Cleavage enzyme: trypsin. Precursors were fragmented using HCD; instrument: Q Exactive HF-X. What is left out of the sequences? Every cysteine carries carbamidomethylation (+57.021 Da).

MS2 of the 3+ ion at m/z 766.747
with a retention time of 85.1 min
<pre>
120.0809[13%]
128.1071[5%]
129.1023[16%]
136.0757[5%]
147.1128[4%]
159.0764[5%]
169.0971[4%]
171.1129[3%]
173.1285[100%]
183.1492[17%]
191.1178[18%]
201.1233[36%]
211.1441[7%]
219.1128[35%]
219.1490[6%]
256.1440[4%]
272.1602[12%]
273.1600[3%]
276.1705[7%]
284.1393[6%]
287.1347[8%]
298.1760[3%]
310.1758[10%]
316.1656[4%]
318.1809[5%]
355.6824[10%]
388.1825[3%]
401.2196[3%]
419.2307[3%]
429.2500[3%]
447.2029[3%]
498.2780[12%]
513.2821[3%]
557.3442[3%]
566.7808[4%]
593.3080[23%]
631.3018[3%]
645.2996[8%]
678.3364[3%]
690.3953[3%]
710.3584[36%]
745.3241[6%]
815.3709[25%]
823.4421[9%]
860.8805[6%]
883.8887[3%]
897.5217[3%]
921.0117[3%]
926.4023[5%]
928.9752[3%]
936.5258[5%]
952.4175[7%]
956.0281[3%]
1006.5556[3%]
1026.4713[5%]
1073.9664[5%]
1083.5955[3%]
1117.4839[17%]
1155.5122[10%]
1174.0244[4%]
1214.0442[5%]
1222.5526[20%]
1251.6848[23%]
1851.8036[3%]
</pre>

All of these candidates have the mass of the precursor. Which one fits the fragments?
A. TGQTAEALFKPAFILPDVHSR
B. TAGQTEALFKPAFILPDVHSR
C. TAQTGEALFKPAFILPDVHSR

A fits best.

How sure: 99%
Annotated peaks: 120.08 is immonium F; 159.08 is b2; 287.13 is b3; 316.17 is int PAF; 355.68 is y6++; 388.18 is b4; 429.25 is int PAFI; 498.28 is y4; 690.40 is y12++; 710.36 is y6; 823.44 is y7; 936.53 is y8; 956.03 is y17++; 1006.56 is y18++; 1083.60 is y9; 1251.68 is y11